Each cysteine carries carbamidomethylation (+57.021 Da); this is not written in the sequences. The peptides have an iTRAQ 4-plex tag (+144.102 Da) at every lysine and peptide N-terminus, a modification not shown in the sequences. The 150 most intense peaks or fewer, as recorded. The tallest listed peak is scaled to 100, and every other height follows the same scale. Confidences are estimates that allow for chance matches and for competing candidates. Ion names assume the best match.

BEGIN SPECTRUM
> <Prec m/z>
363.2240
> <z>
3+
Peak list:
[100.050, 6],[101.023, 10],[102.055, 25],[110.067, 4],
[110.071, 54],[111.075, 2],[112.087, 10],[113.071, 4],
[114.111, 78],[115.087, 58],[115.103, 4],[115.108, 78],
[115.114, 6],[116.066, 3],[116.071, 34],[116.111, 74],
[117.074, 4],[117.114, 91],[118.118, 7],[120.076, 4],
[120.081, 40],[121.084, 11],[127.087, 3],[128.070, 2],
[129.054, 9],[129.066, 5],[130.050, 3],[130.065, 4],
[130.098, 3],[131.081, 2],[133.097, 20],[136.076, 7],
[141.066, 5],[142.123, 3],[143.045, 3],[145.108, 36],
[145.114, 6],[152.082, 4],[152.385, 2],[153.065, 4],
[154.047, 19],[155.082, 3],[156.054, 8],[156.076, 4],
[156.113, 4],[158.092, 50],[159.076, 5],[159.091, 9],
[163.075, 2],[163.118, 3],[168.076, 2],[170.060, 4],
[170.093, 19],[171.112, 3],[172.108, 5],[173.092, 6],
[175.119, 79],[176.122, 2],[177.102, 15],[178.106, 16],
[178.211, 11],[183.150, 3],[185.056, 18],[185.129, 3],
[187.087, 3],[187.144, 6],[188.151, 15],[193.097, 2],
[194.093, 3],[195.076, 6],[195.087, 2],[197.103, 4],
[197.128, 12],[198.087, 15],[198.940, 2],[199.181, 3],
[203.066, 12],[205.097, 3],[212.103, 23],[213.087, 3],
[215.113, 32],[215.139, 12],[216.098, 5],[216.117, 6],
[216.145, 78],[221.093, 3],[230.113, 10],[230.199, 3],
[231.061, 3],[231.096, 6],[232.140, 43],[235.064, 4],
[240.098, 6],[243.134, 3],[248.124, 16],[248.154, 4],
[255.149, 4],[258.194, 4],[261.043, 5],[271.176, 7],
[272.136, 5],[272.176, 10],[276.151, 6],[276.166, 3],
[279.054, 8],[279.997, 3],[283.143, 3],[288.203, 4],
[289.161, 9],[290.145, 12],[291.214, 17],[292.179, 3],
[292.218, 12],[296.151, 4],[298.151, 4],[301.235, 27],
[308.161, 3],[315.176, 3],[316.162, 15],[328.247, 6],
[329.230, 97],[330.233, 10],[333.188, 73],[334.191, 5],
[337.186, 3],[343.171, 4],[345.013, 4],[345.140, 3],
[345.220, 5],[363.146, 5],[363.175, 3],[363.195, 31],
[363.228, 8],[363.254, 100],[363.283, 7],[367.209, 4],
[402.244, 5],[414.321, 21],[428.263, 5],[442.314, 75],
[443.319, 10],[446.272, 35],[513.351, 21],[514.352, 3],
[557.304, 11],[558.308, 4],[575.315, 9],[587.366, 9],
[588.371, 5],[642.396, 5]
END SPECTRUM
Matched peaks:
E immonium: 102.055
R-17 immonium: 112.087
reporter: 114.111
reporter: 115.103
reporter: 115.108
reporter: 115.114
reporter: 116.111
reporter: 117.114
reporter isotope: 118.118
int TG-28: 131.081
int TG-18: 141.066
cleaved tag: 145.108
y1-17: 158.092
int TG: 159.076
y1: 175.119
y1 isotope: 176.122
int LA: 185.129
int LT-28: 187.144
a1: 188.151
int LT-18: 197.128
y2-17: 215.113
int LT: 215.139
y2-17 isotope: 216.117
b1: 216.145
y2: 232.140
int EL: 243.134
a2: 301.235
y3-18: 315.176
y3-17: 316.162
b2: 329.230
b2 isotope: 330.233
y3: 333.188
y3 isotope: 334.191
a3: 414.321
y4-18: 428.263
b3: 442.314
b3 isotope: 443.319
y4: 446.272
b4: 513.351
b4 isotope: 514.352
y5-18: 557.304
y5-18 isotope: 558.308
y5: 575.315
b5: 642.396
Assignment: AILAELTGR [near certain]
PTMs: only the fixed ones
Intensity explained: 56%
Protein: Pyruvate dehydrogenase E1 component subunit alpha, somatic form, mitochondrial (Pdha1, P35486)
Taxon: Mus musculus
Measured neutral mass: 1086.650 Da
Stretches of unproven order: none

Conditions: This one is from Mus musculus. Experimental condition: material: sperm; itraq mix: Cmtm4 knockout and wild type. Proteins were digested with trypsin. Instrument = Q Exactive.